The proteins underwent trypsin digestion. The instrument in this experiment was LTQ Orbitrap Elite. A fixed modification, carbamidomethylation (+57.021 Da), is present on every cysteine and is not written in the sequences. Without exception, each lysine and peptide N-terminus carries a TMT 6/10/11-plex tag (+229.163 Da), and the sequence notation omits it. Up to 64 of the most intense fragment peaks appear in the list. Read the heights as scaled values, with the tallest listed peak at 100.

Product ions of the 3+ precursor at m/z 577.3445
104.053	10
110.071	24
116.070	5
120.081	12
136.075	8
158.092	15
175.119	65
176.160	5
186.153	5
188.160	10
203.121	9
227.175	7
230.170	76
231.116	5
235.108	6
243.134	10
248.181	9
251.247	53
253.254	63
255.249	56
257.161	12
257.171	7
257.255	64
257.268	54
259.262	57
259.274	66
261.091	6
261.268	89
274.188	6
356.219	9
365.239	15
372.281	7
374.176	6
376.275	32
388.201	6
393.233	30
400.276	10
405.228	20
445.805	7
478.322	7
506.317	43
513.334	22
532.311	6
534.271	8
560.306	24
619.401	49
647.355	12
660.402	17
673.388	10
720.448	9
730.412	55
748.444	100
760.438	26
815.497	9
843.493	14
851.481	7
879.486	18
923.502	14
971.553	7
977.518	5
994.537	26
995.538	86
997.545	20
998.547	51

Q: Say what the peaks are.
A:
376.275 → y1
513.334 → y2
257.171 → y2²⁺
660.402 → y3
400.276 → b2
560.306 → b3
673.388 → b4
730.412 → b5
843.493 → b6
971.553 → b7
372.281 → a2
532.311 → a3
815.497 → a6
110.071 → Imm-H
120.081 → Imm-F
230.170 → cleaved tag

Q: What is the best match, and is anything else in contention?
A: GICLGLQVFHK, probability 0.99
Probable second peptide in the scan: YLLEMVR/2 at m/z 576.84, with y1 175.119, y2 274.188, y3 405.228, b2 506.317, y4 534.271, b3 619.401, y5 647.355, b4 748.444, y6 760.438, b5 879.486